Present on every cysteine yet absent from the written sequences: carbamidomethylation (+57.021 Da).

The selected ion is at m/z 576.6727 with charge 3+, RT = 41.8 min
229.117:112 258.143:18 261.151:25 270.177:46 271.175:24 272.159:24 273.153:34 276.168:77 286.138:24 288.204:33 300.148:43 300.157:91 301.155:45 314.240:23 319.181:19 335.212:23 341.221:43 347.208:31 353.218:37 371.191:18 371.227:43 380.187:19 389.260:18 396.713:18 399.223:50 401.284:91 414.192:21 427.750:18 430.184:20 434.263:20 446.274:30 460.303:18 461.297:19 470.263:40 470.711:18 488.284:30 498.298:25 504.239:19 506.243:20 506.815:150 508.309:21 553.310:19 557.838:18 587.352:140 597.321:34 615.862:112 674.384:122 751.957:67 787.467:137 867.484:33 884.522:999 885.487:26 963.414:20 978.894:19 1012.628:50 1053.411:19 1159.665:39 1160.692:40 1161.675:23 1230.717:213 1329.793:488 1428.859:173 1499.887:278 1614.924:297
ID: LDAVVAFKPLSADIIR - very strong
Share of listed intensity explained: 81%
Backbone bonds with an ion: 13 of 15
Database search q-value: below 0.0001
Source protein: ATP-dependent clp protease ATP-binding subunit ClpA (clpA, A0A0H3C9D6)
Residues: 656-671
Measured neutral mass: 1726.996 Da
Residues the ladder does not order: A12-D13, I15-R16
Marked peaks: b2 229.117; y2-17 271.175; a3 272.159; int. FK 276.168; int. DAV 286.138; y2 288.204; b3 300.157; int. AVVA 341.221; int. AFK 347.208; a4 371.227; b4 399.223; y3 401.284; int. VAFK 446.274; b5 498.298; y9^2 506.815; y5 587.352; int. PLSADI 597.321; y11^2 615.862; y6 674.384; y7 787.467; y8-17 867.484; y8 884.522; y9 1012.628; y10 1159.665; y11 1230.717; y12 1329.793; y13 1428.859; y14 1499.887; y15 1614.924

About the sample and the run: The sample material stems from Caulobacter vibrioides NA1000. The sample: strain: NA1000; material: whole cells. The protease used was trypsin. Which instrument? timsTOF Pro.